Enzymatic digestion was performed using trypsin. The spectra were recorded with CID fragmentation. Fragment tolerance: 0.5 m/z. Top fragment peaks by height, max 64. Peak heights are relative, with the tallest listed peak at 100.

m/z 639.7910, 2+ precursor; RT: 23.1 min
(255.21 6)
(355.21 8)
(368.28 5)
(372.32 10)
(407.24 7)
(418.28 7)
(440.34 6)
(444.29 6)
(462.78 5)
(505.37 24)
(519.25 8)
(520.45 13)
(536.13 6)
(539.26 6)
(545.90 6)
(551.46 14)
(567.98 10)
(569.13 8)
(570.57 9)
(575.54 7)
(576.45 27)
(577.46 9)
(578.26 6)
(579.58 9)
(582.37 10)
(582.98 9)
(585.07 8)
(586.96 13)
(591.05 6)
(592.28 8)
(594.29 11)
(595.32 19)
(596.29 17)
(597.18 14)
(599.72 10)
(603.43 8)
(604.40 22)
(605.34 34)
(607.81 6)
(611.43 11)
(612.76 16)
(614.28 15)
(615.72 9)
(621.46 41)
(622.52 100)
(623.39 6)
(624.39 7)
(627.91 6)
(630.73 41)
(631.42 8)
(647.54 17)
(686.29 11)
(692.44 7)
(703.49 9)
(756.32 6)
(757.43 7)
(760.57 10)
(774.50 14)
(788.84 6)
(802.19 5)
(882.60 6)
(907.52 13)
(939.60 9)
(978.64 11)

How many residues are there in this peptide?
Length: 12 residues.

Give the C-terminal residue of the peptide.
The residue is arginine (R).

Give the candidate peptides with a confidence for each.
DGQAM[+15.9949]LAASQDR (very strong, 99%)

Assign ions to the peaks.
355.21 -> b4-NH3, 372.32 -> b4, 418.28 -> y3, 505.37 -> y4, 519.25 -> b5, 576.45 -> y5, 577.46 -> y5 isotope, 604.40 -> a6, 630.73 -> p-H2O^2+, 647.54 -> y6, 703.49 -> b7, 757.43 -> b8-NH3, 760.57 -> y7, 774.50 -> b8, 907.52 -> y8, 978.64 -> y9

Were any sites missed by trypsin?
No.

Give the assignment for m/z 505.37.
The ion at m/z 505.37 is y4, corresponding to the last 4 residues (SQDR), charge 1+.